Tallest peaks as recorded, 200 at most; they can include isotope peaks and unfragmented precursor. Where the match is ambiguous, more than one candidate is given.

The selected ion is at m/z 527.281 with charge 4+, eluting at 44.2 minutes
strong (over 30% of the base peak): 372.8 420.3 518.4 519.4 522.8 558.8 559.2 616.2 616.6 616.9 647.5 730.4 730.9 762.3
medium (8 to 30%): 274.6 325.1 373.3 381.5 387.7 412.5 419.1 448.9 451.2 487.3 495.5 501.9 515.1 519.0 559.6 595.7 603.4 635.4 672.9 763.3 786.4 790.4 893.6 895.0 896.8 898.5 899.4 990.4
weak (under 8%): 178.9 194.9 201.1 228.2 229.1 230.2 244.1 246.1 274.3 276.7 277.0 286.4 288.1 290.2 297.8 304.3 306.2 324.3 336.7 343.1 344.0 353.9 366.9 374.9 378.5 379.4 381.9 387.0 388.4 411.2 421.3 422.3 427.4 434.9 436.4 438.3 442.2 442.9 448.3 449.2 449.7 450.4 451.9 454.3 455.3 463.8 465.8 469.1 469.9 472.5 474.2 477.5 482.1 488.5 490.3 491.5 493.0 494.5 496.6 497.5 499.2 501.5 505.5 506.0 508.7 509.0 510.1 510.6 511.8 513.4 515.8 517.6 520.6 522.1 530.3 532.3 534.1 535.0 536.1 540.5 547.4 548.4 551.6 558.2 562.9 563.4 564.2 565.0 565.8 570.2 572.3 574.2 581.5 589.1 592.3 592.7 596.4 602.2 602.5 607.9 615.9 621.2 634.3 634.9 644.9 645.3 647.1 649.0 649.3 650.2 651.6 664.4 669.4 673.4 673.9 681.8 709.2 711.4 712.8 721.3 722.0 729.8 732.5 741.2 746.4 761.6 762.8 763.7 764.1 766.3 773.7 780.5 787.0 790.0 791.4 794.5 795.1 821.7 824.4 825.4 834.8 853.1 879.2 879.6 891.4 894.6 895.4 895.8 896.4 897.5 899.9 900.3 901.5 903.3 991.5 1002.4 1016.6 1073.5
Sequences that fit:
1. [TMTpro]-DVQDLDGGK[TMTpro]EHER | confident
Modifications: a TMTpro tag on the N-terminus and a TMTpro tag on K9
Elemental formula: C76[13C]14H146N22[15N]4O31
Monoisotopic mass: 2105.0998 Da
Intensity explained: 28%
Residues the ladder does not order: V2-Q3, K9-H11, E12-R13
Peaks accounted for: 304.3 (y2); 373.3 (y7^3); 420.3 (b1); 421.3 (b1 M+1); 501.9 (y5^2); 522.8 (parent-H2O^4); 558.8 (y7^2); 616.2 (y8^2); 647.5 (b3); 672.9 (y9^2); 730.4 (y10^2); 762.3 (b4); 990.4 (b6); 991.5 (b6 M+1)

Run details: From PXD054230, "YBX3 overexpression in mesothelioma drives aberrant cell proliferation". Sample from Homo sapiens. Experimental condition: material: cultured cells; mixed conditions: mesothelioma patient-derived cell lines 7T, 8T, 13T and healthy primary control cells. The protease used was trypsin. The peptide ions were fragmented by CID; the mass spectrometer was Orbitrap Fusion Lumos. Expect fragment mass errors of up to 0.5 m/z.